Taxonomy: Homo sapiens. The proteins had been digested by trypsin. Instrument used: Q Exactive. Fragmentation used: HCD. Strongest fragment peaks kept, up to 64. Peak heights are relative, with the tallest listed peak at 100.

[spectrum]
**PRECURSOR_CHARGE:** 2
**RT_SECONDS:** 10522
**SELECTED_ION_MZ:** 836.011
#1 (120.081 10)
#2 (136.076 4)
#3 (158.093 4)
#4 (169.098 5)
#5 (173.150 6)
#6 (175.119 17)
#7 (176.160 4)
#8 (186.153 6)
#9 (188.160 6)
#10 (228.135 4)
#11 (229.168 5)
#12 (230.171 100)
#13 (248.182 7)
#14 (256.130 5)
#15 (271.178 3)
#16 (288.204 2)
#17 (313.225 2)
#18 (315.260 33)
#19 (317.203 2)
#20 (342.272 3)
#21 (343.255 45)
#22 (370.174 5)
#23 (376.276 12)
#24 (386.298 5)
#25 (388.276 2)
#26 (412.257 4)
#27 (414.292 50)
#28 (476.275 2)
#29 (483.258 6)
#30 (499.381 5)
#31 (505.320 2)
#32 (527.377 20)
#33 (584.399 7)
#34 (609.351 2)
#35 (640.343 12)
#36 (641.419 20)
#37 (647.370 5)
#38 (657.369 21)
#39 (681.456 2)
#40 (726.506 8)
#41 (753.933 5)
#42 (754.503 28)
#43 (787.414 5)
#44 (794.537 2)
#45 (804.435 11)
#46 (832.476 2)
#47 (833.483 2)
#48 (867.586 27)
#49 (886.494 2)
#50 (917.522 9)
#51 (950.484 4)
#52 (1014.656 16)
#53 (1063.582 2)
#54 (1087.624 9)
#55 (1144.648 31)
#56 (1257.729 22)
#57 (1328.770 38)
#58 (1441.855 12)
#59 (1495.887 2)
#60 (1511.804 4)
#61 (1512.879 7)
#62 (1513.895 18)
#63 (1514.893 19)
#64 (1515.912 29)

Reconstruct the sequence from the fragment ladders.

The precursor sits at m/z 836.011 with charge 2+, so the neutral mass is 1670.007 Da.

The y series goes from the C-terminus, and its starting value is water plus a proton (19.018):
y1 175.119: +156.101 = R
y2 288.204: +113.085 = L/I
y ion 657.369: +369.165 = a stretch that the mass alone does not identify
y ion 804.435: +147.066 = F
y ion 917.522: +113.087 = L/I
y ion 1087.624: +170.102 = tentatively A + V, or G + L/I, order unknown
y ion 1144.648: +57.024 = G
y ion 1257.729: +113.081 = L/I
y ion 1328.770: +71.041 = A
From the last y ion up to MH+: 342.24 = L/I with the terminal +229.16

We read the b series from the N-terminus, starting from a proton (1.007):
b1 343.255: +342.248 = L/I with the terminal +229.16
b2 414.292: +71.037 = A
b3 527.377: +113.085 = L/I
b4 584.399: +57.022 = G
b5 641.419: +57.020 = G
b6 754.503: +113.084 = L/I
b7 867.586: +113.083 = L/I
b8 1014.656: +147.070 = F

Together the steps give [TMT6plex]-LALGGLLF[369.165 Da]LR, with each open stretch written as its mass. Read L as L or I.

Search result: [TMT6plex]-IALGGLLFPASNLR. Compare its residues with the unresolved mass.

- PASN: calculated 369.165, observed 369.165
Peptide mass: 1670.008 Da (calculated).

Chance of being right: 0.99
Annotation:
120.081 imm. F
158.093 y(1)-NH3
169.098 int. PA
175.119 y(1)
228.135 int. NL
230.171 tag ion
256.130 int. PAS
271.178 y(2)-NH3
288.204 y(2)
315.260 a(1)
343.255 b(1)
370.174 int. PASN
386.298 a(2)
414.292 b(2)
483.258 int. PASNL
499.381 a(3)
527.377 b(3)
584.399 b(4)
640.343 y(6)-NH3
641.419 b(5)
657.369 y(6)
726.506 a(6)
754.503 b(6)
787.414 y(7)-NH3
804.435 y(7)
867.586 b(7)
917.522 y(8)
1014.656 b(8)
1087.624 y(10)
1144.648 y(11)
1257.729 y(12)
1328.770 y(13)